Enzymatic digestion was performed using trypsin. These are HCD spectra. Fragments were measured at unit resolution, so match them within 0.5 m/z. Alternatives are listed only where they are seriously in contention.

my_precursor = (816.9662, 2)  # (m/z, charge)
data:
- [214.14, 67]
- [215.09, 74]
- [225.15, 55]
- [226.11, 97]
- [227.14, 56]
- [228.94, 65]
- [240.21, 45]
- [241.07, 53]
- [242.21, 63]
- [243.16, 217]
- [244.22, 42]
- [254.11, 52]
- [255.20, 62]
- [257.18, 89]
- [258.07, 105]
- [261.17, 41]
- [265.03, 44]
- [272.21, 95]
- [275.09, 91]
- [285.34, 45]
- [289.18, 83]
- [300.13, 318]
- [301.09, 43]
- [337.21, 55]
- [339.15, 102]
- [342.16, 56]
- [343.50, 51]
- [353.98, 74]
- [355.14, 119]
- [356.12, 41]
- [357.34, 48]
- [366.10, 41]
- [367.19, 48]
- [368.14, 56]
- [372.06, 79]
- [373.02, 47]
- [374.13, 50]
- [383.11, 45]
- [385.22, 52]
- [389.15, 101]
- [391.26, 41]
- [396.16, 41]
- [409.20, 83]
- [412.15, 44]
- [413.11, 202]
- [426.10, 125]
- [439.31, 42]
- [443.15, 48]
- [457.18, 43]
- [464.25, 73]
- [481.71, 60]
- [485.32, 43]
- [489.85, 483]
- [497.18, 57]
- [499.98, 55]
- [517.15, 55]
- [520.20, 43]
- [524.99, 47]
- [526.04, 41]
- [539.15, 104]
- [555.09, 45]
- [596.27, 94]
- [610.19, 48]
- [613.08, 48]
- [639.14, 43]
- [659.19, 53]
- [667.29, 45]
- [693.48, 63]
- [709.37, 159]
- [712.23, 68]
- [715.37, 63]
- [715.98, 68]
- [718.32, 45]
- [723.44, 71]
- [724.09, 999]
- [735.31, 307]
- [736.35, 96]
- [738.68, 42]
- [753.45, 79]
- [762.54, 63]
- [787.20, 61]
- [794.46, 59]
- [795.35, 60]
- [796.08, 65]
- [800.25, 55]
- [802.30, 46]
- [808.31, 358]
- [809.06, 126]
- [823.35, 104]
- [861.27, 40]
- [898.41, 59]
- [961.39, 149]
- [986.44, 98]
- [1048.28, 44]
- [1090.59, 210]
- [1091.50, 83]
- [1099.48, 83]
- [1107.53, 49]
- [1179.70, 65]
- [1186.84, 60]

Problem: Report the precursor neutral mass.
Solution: That works out to 1631.918 Da: (m/z − 1.00728) × 2.

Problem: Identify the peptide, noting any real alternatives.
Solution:
  ADLLIESRPVLHNR (confidence 0.99)

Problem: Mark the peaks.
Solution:
* 724.09 = y12++
* 489.85 = y8++
* 808.31 = precursor-H2O++
* 300.13 = b3
* 735.31 = y6
* 413.11 = b4
* 961.39 = y8-NH3
* 426.10 = y3
* 539.15 = y4
* 736.35 = y6 isotope
* 272.21 = a3
* 289.18 = y2
* 898.41 = b8
* 385.22 = a4
* 1107.53 = y9
* 718.32 = y6-NH3

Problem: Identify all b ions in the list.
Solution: b3, b4 and b8.